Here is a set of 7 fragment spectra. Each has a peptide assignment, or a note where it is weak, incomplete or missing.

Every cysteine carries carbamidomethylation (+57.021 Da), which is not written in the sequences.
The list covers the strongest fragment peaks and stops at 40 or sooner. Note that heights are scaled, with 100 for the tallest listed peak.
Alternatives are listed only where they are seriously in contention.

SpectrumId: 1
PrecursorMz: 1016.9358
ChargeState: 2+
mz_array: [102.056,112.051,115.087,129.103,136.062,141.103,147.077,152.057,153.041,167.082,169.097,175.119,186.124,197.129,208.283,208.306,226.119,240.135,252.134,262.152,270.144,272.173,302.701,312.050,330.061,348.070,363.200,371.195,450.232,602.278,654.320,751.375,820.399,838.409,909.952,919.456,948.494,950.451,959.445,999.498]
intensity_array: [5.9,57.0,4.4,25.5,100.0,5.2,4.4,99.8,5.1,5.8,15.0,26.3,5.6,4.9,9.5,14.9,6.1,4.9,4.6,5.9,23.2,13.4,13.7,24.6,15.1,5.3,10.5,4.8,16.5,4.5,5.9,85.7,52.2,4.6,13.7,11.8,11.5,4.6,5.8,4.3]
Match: SSLTSGSSS(ph)IKS(ph)PGFSTSR (0.15) / SSLTSGS(ph)SSIKS(ph)PGFSTSR (0.15) / S(ph)SLTSGSSSIKS(ph)PGFSTSR (0.15) / SSLTSGSS(ph)SIKS(ph)PGFSTSR (0.10) / anything else (0.45)
The fragments leave the site open.
Ion assignments for the leading candidate: 147.077 (a2), 175.119 (y1), 262.152 (y2), 270.144 (b3-H2O), 363.200 (y3), 371.195 (b4-H2O), 450.232 (y4), 602.278 (b7-H2O), 654.320 (y6), 751.375 (y7), 820.399 (y8-H3PO4), 948.494 (y9-H3PO4)

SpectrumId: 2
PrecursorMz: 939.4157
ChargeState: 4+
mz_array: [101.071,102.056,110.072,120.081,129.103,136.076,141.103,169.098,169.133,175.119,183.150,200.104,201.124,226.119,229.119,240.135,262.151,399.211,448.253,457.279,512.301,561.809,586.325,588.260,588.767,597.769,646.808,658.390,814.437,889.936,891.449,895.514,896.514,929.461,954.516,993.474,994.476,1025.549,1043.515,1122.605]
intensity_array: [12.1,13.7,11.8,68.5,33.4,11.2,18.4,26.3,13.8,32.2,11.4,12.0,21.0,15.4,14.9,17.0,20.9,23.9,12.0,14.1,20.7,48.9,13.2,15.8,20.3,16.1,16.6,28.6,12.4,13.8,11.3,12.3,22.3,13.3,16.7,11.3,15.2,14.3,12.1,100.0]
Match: unidentified

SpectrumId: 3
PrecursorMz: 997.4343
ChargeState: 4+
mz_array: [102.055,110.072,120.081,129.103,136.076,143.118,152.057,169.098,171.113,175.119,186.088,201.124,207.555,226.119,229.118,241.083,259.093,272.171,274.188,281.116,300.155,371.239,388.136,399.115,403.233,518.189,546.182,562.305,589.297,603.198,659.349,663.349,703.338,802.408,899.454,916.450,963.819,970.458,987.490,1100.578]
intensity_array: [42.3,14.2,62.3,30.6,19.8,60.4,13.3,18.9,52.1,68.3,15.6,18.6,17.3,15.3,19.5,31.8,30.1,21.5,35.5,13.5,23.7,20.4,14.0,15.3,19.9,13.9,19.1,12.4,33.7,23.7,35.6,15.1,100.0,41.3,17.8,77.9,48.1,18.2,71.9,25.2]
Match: no peptide assigned

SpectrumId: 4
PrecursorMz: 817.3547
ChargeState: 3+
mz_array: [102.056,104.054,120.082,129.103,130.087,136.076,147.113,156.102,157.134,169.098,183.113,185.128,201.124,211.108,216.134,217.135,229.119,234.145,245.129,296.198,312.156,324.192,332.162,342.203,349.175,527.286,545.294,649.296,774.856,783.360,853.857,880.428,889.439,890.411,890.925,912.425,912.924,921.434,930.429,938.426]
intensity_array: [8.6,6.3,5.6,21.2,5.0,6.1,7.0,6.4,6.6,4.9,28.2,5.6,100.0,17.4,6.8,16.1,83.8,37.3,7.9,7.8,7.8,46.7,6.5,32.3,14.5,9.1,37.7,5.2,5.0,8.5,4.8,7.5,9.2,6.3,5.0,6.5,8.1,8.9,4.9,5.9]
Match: unknown

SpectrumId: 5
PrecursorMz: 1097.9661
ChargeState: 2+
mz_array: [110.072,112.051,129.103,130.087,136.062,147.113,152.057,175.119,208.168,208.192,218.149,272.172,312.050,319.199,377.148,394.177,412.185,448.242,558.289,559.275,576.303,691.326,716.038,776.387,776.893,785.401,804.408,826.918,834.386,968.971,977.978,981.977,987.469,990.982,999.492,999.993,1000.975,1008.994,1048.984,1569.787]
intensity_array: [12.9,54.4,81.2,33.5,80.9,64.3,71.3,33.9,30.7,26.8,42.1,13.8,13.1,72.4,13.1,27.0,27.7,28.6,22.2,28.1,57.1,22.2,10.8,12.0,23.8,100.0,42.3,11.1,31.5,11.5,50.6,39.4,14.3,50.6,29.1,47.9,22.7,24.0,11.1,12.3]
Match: unidentified

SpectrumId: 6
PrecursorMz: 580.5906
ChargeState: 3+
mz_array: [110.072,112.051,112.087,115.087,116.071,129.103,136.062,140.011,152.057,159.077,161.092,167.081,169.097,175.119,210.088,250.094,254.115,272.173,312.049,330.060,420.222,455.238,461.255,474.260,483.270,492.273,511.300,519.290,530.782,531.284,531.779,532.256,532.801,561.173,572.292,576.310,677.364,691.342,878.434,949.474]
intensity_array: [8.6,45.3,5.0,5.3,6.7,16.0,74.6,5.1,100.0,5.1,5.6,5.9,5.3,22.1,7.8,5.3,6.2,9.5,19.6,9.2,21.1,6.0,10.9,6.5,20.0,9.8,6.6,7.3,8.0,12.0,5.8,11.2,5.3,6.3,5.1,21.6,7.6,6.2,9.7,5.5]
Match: ASSPSS(ph)PPAGGSTGVSSAR (0.45) / ASS(ph)PSSPPAGGSTGVSSAR (0.40) / ASSPS(ph)SPPAGGSTGVSSAR (0.10)
The fragments leave the site open.
Ion assignments for the leading candidate: 112.087 (imm. R-NH3), 159.077 (b2), 175.119 (y1), 420.222 (y4), 519.290 (y5), 572.292 (y13^2), 576.310 (y6), 677.364 (y7), 878.434 (y10), 949.474 (y11)

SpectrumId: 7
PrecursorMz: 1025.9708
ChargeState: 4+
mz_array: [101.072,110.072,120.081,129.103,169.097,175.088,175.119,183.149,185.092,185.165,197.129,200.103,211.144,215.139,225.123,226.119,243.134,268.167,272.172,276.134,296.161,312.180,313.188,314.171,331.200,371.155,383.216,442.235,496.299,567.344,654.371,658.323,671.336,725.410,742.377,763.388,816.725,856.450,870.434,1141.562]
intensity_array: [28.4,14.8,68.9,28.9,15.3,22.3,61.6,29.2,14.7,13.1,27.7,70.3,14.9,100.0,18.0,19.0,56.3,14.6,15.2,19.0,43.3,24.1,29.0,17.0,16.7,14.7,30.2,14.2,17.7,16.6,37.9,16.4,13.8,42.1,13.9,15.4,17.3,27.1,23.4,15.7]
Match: no confident match

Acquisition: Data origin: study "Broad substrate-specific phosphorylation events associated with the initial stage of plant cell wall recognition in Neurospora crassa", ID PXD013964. Sample from Neurospora crassa. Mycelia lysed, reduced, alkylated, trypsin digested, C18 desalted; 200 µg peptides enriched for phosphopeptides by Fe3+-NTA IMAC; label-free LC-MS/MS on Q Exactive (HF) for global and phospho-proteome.